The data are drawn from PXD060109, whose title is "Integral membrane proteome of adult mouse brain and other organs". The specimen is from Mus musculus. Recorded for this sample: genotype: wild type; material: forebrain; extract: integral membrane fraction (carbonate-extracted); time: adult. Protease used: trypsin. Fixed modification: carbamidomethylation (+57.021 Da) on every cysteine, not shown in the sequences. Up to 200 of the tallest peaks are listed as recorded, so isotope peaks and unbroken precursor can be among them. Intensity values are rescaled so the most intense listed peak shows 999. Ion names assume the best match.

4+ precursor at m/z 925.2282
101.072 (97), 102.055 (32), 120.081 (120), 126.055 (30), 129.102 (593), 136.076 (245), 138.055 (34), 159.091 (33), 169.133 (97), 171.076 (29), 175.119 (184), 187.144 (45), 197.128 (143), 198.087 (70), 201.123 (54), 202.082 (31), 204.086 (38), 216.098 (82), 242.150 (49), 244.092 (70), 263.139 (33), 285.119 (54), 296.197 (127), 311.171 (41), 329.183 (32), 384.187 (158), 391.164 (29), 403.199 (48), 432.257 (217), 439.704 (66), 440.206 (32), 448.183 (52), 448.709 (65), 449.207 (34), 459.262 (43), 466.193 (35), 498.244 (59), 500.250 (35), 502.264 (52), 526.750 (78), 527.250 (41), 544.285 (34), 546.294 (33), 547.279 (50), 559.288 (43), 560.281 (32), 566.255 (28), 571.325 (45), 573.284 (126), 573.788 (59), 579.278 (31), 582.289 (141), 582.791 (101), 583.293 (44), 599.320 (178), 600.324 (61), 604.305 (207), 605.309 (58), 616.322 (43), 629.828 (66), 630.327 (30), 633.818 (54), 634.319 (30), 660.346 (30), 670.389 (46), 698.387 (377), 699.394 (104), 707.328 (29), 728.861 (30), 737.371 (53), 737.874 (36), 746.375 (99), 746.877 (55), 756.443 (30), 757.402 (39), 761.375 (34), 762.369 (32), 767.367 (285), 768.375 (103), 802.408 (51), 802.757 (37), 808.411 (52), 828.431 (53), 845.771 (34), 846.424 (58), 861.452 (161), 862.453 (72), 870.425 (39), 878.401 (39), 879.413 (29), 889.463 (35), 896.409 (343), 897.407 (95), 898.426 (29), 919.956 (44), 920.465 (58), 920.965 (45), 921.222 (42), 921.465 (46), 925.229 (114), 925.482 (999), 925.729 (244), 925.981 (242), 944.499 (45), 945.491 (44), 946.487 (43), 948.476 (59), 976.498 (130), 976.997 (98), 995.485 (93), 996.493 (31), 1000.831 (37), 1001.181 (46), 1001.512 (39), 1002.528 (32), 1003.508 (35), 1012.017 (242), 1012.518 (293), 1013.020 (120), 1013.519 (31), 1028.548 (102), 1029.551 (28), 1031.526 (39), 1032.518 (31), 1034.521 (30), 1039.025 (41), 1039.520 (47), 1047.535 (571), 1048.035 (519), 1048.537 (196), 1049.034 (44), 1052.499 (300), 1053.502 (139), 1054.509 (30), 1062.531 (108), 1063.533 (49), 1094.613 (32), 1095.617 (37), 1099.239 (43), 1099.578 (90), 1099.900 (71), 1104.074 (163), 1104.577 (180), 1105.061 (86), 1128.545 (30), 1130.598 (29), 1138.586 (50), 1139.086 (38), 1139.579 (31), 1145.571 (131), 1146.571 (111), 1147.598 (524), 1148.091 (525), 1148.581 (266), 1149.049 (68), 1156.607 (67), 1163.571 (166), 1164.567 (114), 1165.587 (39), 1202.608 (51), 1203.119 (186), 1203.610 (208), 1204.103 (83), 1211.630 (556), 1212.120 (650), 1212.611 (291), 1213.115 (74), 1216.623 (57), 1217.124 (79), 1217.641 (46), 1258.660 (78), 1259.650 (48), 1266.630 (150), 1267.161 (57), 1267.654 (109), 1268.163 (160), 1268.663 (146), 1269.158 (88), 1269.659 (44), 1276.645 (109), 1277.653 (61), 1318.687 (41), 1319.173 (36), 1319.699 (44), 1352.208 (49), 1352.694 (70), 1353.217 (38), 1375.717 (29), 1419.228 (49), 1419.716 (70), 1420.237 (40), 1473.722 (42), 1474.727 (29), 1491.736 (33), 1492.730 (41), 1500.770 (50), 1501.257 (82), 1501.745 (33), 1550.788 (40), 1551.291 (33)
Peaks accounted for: 175.12 y1 +R | 432.26 y3 +KE | 547.28 y4 +D | 604.31 y5 +G | 767.37 y6 +Y | 384.19 y6^2 | 896.41 y7 +E | 448.71 y7^2 | 995.49 y8 +V | 498.24 y8^2 | 1052.50 y9 +G | 526.75 y9^2 | 1165.59 y10 +L | 1266.63 y11 +T | 633.82 y11^2 | 870.43 y15^2 | 919.96 y16^2 +V | 976.50 y17^2 +I | 1012.02 y18^2 +A | 1047.54 y19^2 +A | 1104.07 y20^2 +L | 1147.60 y21^2 +S | 1211.63 y22^2 +Q | 845.77 y23^3 +I | 1318.69 y24^2 +T | 1375.72 y25^2 +N | 1419.23 y26^2 +S | 1500.77 y27^2 +Y | 1000.83 y27^3 | 1099.24 y30^3 +PVV | 403.20 b3 +[Gln->pyro-Glu]-QYK | 500.25 b4 +P | 599.32 b5 +V | 698.39 b6 +V | 861.45 b7 +Y | 948.48 b8 +S | 1062.53 b9 +N | 1163.57 b10 +T | 582.29 b10^2 | 1276.65 b11 +I | 1491.74 b13 +QS | 746.38 b13^2 | 1216.62 b22^2 | 1267.16 b23^2 +T | 1352.21 b25^2 +LG | 878.40 y7-H2O | 439.70 y7-H2O^2 | 1003.51 y18-NH3^2 | 1039.03 y19-NH3^2 | 1138.59 y21-H2O^2 | 1202.61 y22-H2O^2 | 1203.12 y22-NH3^2 | 1145.57 b10-H2O | 573.28 b10-H2O^2 | 1258.66 b11-H2O | 629.83 b11-H2O^2 | 1473.72 b13-H2O | 737.37 b13-H2O^2 | 571.33 a5 | 670.39 a6 | 925.23 parent^4 | 169.13 int. PV-CO | 197.13 int. PV | 198.09 int. NT-H2O | 201.12 int. SL | 202.08 int. SN | 216.10 int. NT | 242.15 int. IQ | 263.14 int. VY | 296.20 int. PVV | 311.17 int. NTI-H2O | 329.18 int. NTI | 459.26 int. PVVY | 466.19 int. YSNT | 546.29 int. PVVYS | 101.07 imm(Q) | 102.06 imm(E) | 136.08 imm(Y) | 440.21 y7-H2O^2 isotope | 449.21 y7^2 isotope | 527.25 y9^2 isotope | 573.79 b10-H2O^2 isotope | 582.79 b10^2 isotope | 583.29 b10^2 2nd isotope | 600.32 b5 isotope | 605.31 y5 isotope | 630.33 b11-H2O^2 isotope | 634.32 y11^2 isotope | 699.39 b6 isotope | 737.87 b13-H2O^2 isotope | 746.88 b13^2 isotope | 768.38 y6 isotope | 862.45 b7 isotope | 897.41 y7 isotope | 920.47 y16^2 isotope | 920.97 y16^2 2nd isotope | 921.47 y16^2 3rd isotope | 977.00 y17^2 isotope | 996.49 y8 isotope | 1012.52 y18^2 isotope | 1013.02 y18^2 2nd isotope | 1013.52 y18^2 3rd isotope | 1039.52 y19-NH3^2 isotope | 1048.04 y19^2 isotope | 1048.54 y19^2 2nd isotope | 1049.03 y19^2 3rd isotope | 1053.50 y9 isotope | 1054.51 y9 2nd isotope | 1063.53 b9 isotope | 1099.58 y30^3 isotope | 1104.58 y20^2 isotope | 1139.09 y21-H2O^2 isotope | 1139.58 y21-H2O^2 2nd isotope | 1146.57 b10-H2O isotope | 1148.09 y21^2 isotope | 1164.57 b10 isotope | 1217.12 b22^2 isotope | 1267.65 b23^2 isotope | 1268.16 b23^2 2nd isotope | 1268.66 b23^2 3rd isotope | 1277.65 b11 isotope | 1474.73 b13-H2O isotope | 1492.73 b13 isotope
Peptide call: [Gln->pyro-Glu]-QYKPVVYSNTIQSLAAIVRAMDTLGVEYGDKER
ID confidence: near certain, 99%
Monoisotopic mass: 3696.8821 Da; Mass error: +0.4 ppm; Species: Mus musculus; Residues the ladder does not order: Q1-K3, R19-D22, K31-E32